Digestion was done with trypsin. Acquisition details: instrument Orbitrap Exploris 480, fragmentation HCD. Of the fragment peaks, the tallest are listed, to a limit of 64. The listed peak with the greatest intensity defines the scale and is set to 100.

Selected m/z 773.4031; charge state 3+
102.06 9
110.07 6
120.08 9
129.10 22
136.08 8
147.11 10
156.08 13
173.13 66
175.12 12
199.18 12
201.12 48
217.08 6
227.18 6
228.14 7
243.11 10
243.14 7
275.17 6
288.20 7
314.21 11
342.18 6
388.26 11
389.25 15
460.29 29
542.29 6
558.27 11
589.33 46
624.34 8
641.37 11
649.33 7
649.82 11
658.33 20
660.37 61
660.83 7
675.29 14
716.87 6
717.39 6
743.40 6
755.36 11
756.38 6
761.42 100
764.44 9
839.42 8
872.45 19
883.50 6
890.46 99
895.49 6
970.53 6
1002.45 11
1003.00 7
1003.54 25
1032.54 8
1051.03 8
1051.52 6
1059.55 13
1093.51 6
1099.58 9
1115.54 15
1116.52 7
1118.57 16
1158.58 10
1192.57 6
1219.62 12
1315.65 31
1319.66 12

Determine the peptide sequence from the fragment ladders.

The precursor m/z of 773.4031 at charge 3+ translates to a neutral mass of 2317.187 Da.

Reading from the C-terminal end, the y series starts at water plus a proton (19.018):
y1 175.12: +156.10 = R
y2 288.20: +113.08 = L/I
y3 389.25: +101.05 = T
y4 460.29: +71.04 = A
y5 589.33: +129.04 = E
y6 660.37: +71.04 = A
y7 761.42: +101.05 = T
y8 890.46: +129.04 = E
y9 1003.54: +113.08 = L/I
y10 1118.57: +115.03 = D
y11 1219.62: +101.05 = T
The gap from the last y ion to the whole peptide (MH+) is 1098.57, which corresponds to an unread stretch

b series from the N-terminal end, starting value H+ (1.007):
b2 201.12: +200.11 = a mass that would fit L/I + S, or T + V
b3 314.21: +113.09 = L/I
b5 542.29: +228.08 = a mass that would fit M + P, or N + N
b6 641.37: +99.08 = V
b8 883.50: +242.13 = a mass that would fit E + L/I, or K + N
b9 970.53: +87.03 = S
b10 1099.58: +129.05 = E
b12 1315.65: +216.07 = a mass that would fit D + T, or E + S

Reading, N- to C-terminus: (200.11 Da)L(228.08 Da)V(242.13 Da)SETDLETAEATLR (unresolved stretches are given as masses). Read L as L or I.

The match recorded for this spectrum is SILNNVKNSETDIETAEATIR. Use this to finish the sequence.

The gap of 200.11 is SI, calculated 200.116.
The gap of 228.08 is NN, calculated 228.086.
The gap of 242.13 is KN, calculated 242.138.
Whole peptide: calculated 2317.176 Da, measured 2317.187.

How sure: 0.99
Annotated peaks: 175.12 is y1 | 288.20 is y2 | 389.25 is y3 | 460.29 is y4 | 589.33 is y5 | 660.37 is y6 | 761.42 is y7 | 890.46 is y8 | 1003.54 is y9 | 1118.57 is y10 | 1219.62 is y11 | 839.42 is y15^2+ | 1003.00 is y18^2+ | 1059.55 is y19^2+ | 201.12 is b2 | 314.21 is b3 | 542.29 is b5 | 641.37 is b6 | 883.50 is b8 | 970.53 is b9 | 1099.58 is b10 | 1315.65 is b12 | 658.33 is b12^2+ | 872.45 is y8-H2O | 1051.03 is y19-NH3^2+ | 624.34 is b6-NH3 | 649.33 is b12-H2O^2+ | 649.82 is b12-NH3^2+ | 173.13 is a2 | 199.18 is internal-IL-CO | 217.08 is internal-SE | 227.18 is internal-IL | 228.14 is internal-LN | 342.18 is internal-LNN | 102.06 is E immonium